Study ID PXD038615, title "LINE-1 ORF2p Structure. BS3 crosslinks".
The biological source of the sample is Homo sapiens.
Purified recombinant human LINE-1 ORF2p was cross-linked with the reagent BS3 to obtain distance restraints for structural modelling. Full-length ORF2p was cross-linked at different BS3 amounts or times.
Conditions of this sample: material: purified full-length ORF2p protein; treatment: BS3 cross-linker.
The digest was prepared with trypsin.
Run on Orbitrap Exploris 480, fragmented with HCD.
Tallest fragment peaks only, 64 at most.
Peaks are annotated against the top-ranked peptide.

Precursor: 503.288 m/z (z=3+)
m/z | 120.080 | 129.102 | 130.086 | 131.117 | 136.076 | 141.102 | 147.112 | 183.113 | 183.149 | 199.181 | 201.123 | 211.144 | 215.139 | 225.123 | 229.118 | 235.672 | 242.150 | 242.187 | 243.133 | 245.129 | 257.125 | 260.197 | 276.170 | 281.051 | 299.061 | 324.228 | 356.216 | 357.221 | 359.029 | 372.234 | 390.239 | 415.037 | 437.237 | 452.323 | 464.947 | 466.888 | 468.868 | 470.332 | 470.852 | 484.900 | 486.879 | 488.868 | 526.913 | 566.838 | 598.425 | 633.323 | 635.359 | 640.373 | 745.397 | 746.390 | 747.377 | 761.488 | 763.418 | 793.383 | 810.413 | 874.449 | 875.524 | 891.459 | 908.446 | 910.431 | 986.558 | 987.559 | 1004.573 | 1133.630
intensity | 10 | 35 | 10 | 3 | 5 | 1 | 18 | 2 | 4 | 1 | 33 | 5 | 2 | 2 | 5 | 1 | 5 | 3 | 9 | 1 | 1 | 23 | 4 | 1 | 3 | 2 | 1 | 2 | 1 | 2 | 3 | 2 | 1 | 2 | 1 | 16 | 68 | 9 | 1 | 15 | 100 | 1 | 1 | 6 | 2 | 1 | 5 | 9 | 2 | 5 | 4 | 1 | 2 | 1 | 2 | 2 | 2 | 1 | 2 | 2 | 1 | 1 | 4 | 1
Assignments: y1 +K = 147.112, y2 +L = 260.197, y4 +PL = 470.332, y4²⁺ = 235.672, y5 +K = 598.425, y6 +Y = 761.488, y7 +N = 875.524, y8 +E = 1004.573, y9²⁺ +K = 566.838, y10²⁺ +F = 640.373, y11³⁺ +L = 464.947, b2 +DL = 229.118, b5 +FKE = 633.323, b7 +NY = 910.431, y1-H2O = 129.102, y1-NH3 = 130.086, y2-H2O = 242.187, y4-H2O = 452.323, y8-H2O = 986.558, y8-NH3 = 987.559, a2 = 201.123, int PLL = 324.228, F immonium = 120.080, Y immonium = 136.076
Peptide call: DLFKENYKPLLK (secure, 99%)
Elemental formula: C72H114N16O19 | Share of listed intensity explained: 39% | Cleavages seen: 10 of 11 | Protein match: LINE-1 retrotransposable element ORF2 protein (O00370) | Position in protein: 779-790 | Residues whose order the peaks leave open: P9-L10